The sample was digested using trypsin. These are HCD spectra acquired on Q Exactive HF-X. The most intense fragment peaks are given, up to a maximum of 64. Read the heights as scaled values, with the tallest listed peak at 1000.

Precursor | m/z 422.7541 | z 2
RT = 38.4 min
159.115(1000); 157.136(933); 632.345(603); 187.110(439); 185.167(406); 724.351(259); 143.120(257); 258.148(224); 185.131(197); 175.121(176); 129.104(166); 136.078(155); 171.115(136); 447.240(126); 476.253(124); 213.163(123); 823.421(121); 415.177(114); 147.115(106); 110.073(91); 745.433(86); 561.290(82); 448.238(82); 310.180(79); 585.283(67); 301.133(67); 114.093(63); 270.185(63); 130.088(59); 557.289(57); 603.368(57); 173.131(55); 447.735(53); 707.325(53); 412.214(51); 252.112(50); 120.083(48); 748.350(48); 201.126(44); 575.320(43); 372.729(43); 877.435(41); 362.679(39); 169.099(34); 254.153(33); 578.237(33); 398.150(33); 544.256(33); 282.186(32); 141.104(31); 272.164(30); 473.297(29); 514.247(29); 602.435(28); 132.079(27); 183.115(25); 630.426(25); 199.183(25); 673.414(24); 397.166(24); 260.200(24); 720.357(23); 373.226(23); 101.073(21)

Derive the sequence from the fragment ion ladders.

The precursor sits at m/z 422.7541 with charge 2+, so the neutral mass is 843.494 Da.

y series, read from the C-terminus, beginning at water plus a proton (19.018):
y1 175.121: +156.103 = R
y? 476.253: +301.132 = a gap (residues unknown)
y? 575.320: +99.067 = V
y? 632.345: +57.025 = G
y? 745.433: +113.088 = L/I
How far from the last y ion to MH+? 99.07 = V

The b ladder begins at 1.007 (a proton) and is read from the N-terminus:
b2 213.163: +212.156 = a gap (could be L/I + V, in either order)
b3 270.185: +57.022 = G

Result: VLGV<gap 301.132>R, incomplete where a mass is shown. L = Leu or Ile.

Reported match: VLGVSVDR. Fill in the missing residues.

- SVD: calculated 301.127, observed 301.132
Total: 843.481 Da calculated, 843.494 Da from the precursor.

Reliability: confident
Fragment ions:
| m/z | ion |
|---|---|
| 175.12 | y1 +R |
| 476.25 | y4 +SVD |
| 575.32 | y5 +V |
| 632.35 | y6 +G |
| 745.43 | y7 +L |
| 213.16 | b2 +VL |
| 270.19 | b3 +G |
| 185.17 | a2 |
Further peaks fit a co-eluting peptide: ALSVAVYNHYK/3 at m/z 422.23, with y1 147.12, b2 185.13, b3 272.16, y2 310.18, y3 447.24, y4 561.29, y5 724.35, y6 823.42